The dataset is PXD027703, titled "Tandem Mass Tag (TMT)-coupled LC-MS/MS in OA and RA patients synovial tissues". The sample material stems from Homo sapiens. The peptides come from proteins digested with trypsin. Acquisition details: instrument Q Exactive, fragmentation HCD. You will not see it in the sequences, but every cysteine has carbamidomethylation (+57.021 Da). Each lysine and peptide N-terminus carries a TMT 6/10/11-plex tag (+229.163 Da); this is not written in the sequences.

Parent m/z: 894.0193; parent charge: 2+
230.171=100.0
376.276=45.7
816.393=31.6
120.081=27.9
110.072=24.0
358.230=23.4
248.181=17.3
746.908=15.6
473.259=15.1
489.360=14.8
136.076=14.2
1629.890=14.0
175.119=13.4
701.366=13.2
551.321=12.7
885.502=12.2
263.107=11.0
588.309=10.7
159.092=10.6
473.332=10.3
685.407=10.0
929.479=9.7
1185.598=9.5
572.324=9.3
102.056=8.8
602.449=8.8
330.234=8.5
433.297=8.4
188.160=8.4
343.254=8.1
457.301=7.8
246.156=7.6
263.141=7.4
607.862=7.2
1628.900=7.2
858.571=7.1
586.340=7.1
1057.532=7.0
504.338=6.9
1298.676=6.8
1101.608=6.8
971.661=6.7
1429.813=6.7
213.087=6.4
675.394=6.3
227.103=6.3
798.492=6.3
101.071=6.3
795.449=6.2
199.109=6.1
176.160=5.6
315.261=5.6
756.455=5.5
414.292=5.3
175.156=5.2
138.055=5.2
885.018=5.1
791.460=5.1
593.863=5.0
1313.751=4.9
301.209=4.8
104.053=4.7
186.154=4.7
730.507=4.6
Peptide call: QVEDDIQQLLK - secure
Error: -0.1 ppm | Matched intensity: 48% | Cleavages seen: 10 of 10 | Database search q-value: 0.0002 | Taxon: Homo sapiens | Stretches of unproven order: none
Annotation:
230.171=100.0 = tag ion
376.276=45.7 = y1
816.393=31.6 = b5
120.081=27.9 = ?
110.072=24.0 = ?
358.230=23.4 = b1
248.181=17.3 = ?
746.908=15.6 = ?
473.259=15.1 = ?
489.360=14.8 = y2
136.076=14.2 = ?
1629.890=14.0 = ?
175.119=13.4 = ?
701.366=13.2 = b4
551.321=12.7 = ?
885.502=12.2 = precursor-NH3++
263.107=11.0 = ?
588.309=10.7 = ?
159.092=10.6 = ?
473.332=10.3 = ?
685.407=10.0 = ?
929.479=9.7 = b6
1185.598=9.5 = b8
572.324=9.3 = ?
102.056=8.8 = Imm-E
602.449=8.8 = y3
330.234=8.5 = a1
433.297=8.4 = ?
188.160=8.4 = ?
343.254=8.1 = ?
457.301=7.8 = b2
246.156=7.6 = ?
263.141=7.4 = ?
607.862=7.2 = ?
1628.900=7.2 = ?
858.571=7.1 = y5
586.340=7.1 = b3
1057.532=7.0 = b7
504.338=6.9 = ?
1298.676=6.8 = b9
1101.608=6.8 = ?
971.661=6.7 = y6
1429.813=6.7 = y10
213.087=6.4 = ?
675.394=6.3 = ?
227.103=6.3 = ?
798.492=6.3 = ?
101.071=6.3 = Imm-Q
795.449=6.2 = ?
199.109=6.1 = ?
176.160=5.6 = ?
315.261=5.6 = ?
756.455=5.5 = ?
414.292=5.3 = ?
175.156=5.2 = ?
138.055=5.2 = ?
885.018=5.1 = precursor-H2O++
791.460=5.1 = ?
593.863=5.0 = ?
1313.751=4.9 = ?
301.209=4.8 = ?
104.053=4.7 = ?
186.154=4.7 = ?
730.507=4.6 = y4